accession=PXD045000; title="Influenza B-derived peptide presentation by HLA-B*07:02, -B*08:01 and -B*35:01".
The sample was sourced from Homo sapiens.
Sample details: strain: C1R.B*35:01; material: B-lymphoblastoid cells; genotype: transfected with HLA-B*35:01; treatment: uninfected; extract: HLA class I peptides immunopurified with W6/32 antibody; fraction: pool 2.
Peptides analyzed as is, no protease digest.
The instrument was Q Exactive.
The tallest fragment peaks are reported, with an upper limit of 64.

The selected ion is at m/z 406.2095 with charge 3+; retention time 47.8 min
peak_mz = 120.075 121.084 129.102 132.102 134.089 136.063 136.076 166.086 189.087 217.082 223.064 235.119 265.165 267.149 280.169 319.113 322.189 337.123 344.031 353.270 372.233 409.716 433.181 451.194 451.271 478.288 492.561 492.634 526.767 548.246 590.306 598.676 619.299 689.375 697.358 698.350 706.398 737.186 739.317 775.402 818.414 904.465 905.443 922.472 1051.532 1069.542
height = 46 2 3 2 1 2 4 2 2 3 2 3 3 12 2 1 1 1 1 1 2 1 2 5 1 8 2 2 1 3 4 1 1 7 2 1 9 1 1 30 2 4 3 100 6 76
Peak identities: y1 (166.086); int SE-CO (189.087); int SE (217.082); a2 (267.149); y2 (322.189); y6-NH3^2+ (409.716); y3 (478.288); y4-NH3 (590.306); y5-NH3 (689.375); y5 (706.398); y6-NH3 (818.414); y7-H2O (904.465); y7-NH3 (905.443); y7 (922.472); b8 (1051.532); y8 (1069.542)
What it could be:
* FFSEVERRF - almost certain
Modifications: none
Error: +2.5 ppm
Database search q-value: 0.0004
Protein's organism: Homo sapiens
Neutral mass: 1215.607 Da